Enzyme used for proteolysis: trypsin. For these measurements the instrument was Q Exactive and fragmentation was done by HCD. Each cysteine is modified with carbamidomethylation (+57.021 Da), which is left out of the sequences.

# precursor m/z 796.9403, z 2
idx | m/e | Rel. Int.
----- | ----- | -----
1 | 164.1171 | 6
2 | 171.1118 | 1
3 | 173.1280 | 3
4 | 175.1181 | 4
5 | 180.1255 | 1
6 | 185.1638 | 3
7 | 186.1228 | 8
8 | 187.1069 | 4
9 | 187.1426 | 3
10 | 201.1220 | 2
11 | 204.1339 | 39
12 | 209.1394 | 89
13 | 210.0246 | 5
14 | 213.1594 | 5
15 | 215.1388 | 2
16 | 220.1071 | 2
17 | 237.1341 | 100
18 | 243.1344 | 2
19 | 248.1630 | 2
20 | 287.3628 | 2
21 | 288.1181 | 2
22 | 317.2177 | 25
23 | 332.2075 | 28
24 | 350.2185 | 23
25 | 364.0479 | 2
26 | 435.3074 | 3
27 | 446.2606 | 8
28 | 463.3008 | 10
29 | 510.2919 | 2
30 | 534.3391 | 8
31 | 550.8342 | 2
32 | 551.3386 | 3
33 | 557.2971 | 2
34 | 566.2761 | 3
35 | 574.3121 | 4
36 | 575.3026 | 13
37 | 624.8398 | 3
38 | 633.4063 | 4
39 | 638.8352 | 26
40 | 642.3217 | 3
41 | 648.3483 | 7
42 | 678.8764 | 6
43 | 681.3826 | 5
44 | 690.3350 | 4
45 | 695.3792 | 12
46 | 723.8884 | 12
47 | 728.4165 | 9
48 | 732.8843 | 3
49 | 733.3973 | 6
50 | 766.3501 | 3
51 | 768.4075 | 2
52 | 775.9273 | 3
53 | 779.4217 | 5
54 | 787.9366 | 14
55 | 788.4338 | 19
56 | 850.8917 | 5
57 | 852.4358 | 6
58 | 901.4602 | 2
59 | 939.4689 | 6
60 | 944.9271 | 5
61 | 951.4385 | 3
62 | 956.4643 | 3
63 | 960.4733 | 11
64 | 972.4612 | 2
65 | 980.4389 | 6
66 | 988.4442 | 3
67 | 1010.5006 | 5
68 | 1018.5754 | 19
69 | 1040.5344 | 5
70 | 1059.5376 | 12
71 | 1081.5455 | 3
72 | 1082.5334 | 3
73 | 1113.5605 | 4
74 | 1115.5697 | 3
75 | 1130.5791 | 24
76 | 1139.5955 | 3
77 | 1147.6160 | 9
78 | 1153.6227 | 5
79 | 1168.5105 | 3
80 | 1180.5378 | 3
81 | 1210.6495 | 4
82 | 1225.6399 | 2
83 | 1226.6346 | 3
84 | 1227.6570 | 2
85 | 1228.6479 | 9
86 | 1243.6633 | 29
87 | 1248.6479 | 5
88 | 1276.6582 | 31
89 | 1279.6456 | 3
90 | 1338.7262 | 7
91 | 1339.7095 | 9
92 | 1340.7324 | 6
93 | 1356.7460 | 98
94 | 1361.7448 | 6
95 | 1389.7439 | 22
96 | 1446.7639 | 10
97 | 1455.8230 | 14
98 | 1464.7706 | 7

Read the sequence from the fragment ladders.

Precursor at m/z 796.9403 and 2+, hence neutral mass 1591.866 Da.

Stepping through the y ions from the C-terminus, beginning from water plus a proton (19.018):
y2 204.1339: +185.1161 = perhaps G + K (order unknown)
y3 317.2177: +113.0838 = L/I
y4 446.2606: +129.0429 = E
y5 575.3026: +129.0420 = E
y6 690.3350: +115.0324 = D
y8 960.4733: +270.1383 = perhaps N + R (order unknown)
y9 1059.5376: +99.0643 = V
y10 1130.5791: +71.0415 = A
y11 1243.6633: +113.0842 = L/I
y12 1356.7460: +113.0827 = L/I
y13 1455.8230: +99.0770 = V
How far from the last y ion to MH+? 137.05 = H

Reading from the N-terminal end, the b series starts at a proton (1.007):
b2 237.1341: +236.1268 = perhaps H + V (order unknown)
b3 350.2185: +113.0844 = L/I
b4 463.3008: +113.0823 = L/I
b5 534.3391: +71.0383 = A
b6 633.4063: +99.0672 = V
b 1018.5754: +385.1691 = an unassigned stretch
b 1147.6160: +129.0406 = E
b 1276.6582: +129.0422 = E
b 1389.7439: +113.0857 = L/I
b 1446.7639: +57.0200 = G
Going from the last b ion to the whole peptide (MH+ minus water): 128.10 = K

That gives HVLLAV(270.1383 Da)DEELGK; these steps do not settle the rest. I and L are not distinguished.

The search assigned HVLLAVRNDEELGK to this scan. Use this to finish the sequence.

270.1383: RN, 270.144 by calculation
The whole peptide comes to 1591.868 Da, against 1591.866 measured.

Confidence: 0.99
Labelled peaks: internal-AV (171.1118), internal-VL-CO (185.1638), y2-H2O (186.1228), y2-NH3 (187.1069), y2 (204.1339), a2 (209.1394), internal-VL (213.1594), internal-EL-CO (215.1388), b2 (237.1341), internal-EL (243.1344), y3 (317.2177), b3-H2O (332.2075), b3 (350.2185), a4 (435.3074), y4 (446.2606), b4 (463.3008), b5 (534.3391), y5-H2O (557.2971), b10^2 (574.3121), y5 (575.3026), b6 (633.4063), b11^2 (638.8352), y12^2 (678.8764), y6 (690.3350), b12^2 (695.3792), b13^2 (723.8884), y13^2 (728.4165), precursor-H2O^2 (787.9366), precursor-NH3^2 (788.4338), y8 (960.4733), b9 (1018.5754), y9 (1059.5376), y10-NH3 (1113.5605), y10 (1130.5791), b10 (1147.6160), y11-NH3 (1226.6346), y11 (1243.6633), b11 (1276.6582), y12-H2O (1338.7262), y12-NH3 (1339.7095), y12 (1356.7460), a12 (1361.7448), b12 (1389.7439), b13 (1446.7639), y13 (1455.8230)